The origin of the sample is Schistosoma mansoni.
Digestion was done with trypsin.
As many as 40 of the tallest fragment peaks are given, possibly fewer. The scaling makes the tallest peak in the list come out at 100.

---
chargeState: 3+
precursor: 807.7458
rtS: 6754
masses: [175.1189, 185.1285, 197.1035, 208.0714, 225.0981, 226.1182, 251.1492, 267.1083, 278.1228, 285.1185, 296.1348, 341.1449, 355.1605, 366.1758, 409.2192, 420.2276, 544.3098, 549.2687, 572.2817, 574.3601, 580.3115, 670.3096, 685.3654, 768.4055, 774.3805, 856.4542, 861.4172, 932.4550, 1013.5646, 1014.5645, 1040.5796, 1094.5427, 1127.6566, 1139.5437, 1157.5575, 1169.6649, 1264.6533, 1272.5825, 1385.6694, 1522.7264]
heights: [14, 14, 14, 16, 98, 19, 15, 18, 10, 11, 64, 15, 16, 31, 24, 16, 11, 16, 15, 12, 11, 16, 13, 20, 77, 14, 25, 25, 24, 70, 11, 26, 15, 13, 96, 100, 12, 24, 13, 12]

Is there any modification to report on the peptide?
Yes, record carbamidomethylation on C19.

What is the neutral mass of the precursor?
The neutral mass is 2420.216 Da, from (m/z − 1.00728) × 3.

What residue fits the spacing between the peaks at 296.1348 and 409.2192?
The residue matching the gap of 113.0844 is leucine or isoleucine (L/I), residue mass 113.0841.

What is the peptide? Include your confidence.
* SHALYLTIHLDPQASPQEC(cam)LK: confident, 99%

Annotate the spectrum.
internal AL = 185.1285; a2 = 197.1035; b2 = 225.0981; internal PQ = 226.1182; internal IH = 251.1492; b3-H2O = 278.1228; b3 = 296.1348; internal DPQ = 341.1449; internal PQE = 355.1605; internal HLD = 366.1758; b4 = 409.2192; y3 = 420.2276; y4 = 549.2687; b5 = 572.2817; b6 = 685.3654; b7-H2O = 768.4055; y6 = 774.3805; y7 = 861.4172; y8 = 932.4550; y10-H2O = 1139.5437; y10 = 1157.5575; b11 = 1264.6533; y11 = 1272.5825; y12 = 1385.6694; y13 = 1522.7264

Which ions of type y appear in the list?
y3, y4, y6, y7, y8, y10, y11, y12 and y13.

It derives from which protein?
Dyp-type peroxidase (A0A5K4F5W5), residues 69 to 89; it is shared, with other genes numbering 1.

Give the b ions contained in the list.
b2, b3, b4, b5, b6 and b11.

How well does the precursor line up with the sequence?
The calculated m/z is 807.7459, so the error is -0.1 ppm.